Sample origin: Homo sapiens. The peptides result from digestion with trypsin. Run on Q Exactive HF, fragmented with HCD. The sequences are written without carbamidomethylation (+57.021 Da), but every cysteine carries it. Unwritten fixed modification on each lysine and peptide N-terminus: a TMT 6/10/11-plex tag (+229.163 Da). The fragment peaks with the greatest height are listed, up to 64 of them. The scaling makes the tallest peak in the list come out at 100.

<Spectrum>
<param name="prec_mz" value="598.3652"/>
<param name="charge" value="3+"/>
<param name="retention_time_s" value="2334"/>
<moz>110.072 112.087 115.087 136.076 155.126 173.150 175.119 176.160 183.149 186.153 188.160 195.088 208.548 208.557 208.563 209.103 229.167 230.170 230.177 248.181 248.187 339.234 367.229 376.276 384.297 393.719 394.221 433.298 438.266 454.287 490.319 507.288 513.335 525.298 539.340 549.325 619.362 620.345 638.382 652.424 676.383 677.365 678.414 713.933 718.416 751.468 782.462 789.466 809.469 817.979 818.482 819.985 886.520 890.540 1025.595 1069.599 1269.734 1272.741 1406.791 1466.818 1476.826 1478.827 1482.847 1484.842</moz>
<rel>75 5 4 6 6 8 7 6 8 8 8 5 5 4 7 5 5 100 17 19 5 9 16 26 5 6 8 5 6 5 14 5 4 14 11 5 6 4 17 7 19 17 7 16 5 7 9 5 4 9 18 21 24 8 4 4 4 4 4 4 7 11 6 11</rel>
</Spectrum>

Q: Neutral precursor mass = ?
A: Applying (m/z − 1.00728) × 3 yields 1792.074 Da.

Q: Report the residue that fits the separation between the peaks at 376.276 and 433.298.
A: The residue mass of glycine (G) is 57.021, which matches the gap of 57.022.

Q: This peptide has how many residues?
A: A total of 13 residues.

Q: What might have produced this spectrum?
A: HASLIRPLGEGGK
Chance of being right: 99%
Close rivals: none

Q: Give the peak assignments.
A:
230.17,cleaved tag
110.07,imm. H
376.28,y1
886.52,y7
676.38,y5
638.38,b4
367.23,b1
713.93,y12(2+)
490.32,y3
525.30,b3
339.23,a1
890.54,b6-NH3
678.41,y11(2+)
751.47,b5
438.27,b2
619.36,y4
112.09,imm. R-NH3
789.47,y6
433.30,y2
454.29,b6(2+)
507.29,b3-H2O
1025.60,y8-NH3